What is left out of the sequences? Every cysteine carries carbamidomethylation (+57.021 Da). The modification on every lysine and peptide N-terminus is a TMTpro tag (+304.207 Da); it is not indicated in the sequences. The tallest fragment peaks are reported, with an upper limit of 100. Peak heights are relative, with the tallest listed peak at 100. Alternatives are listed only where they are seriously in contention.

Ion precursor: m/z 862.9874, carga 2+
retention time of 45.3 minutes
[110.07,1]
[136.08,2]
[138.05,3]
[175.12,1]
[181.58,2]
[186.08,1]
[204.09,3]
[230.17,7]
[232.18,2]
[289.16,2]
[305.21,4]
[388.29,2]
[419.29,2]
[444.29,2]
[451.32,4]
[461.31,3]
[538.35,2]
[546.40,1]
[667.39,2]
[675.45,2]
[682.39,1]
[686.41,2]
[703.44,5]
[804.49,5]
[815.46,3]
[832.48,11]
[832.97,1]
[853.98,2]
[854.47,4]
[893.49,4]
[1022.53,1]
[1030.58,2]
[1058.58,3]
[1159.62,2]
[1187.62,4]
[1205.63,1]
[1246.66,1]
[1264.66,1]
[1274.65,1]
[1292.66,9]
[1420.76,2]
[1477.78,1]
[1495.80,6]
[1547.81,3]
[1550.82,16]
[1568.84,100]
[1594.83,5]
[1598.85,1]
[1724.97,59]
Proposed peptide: RLEEPEESK
Assignment confidence: confident, 99%
PTMs: only the fixed ones; Molecular formula: C62[13C]14H127N15[15N]4O25; Theoretical neutral mass: 1723.9602 Da; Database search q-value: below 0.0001; Measured neutral mass: 1723.960 Da; Order not fixed by the main ion series: L2-E3, P5-E6
Peak labels: y1+ (451.32) | y2+ (538.35) | y3+ (667.39) | y5+ (893.49) | y6+ (1022.53) | y8+ (1264.66) | b1+ (461.31) | b3+ (703.44) | b4+ (832.48) | b6+ (1058.58) | b7+ (1187.62) | b8+ (1274.65) | b3-NH3+ (686.41) | b4-NH3+ (815.46) | a2+ (546.40) | a3+ (675.45) | a4+ (804.49) | a6+ (1030.58) | a7+ (1159.62) | a8+ (1246.66) | prec-H2O++ (853.98) | prec-NH3++ (854.47) | prec+ (1724.97) | whole tag (305.21)

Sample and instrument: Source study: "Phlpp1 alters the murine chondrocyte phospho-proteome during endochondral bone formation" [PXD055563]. The specimen is from Mus musculus. Experimental condition: material: chondrocytes; extract: total protein (unenriched); fraction: 05. Protease for the digest: trypsin. Note that the instrument was Orbitrap Fusion Lumos.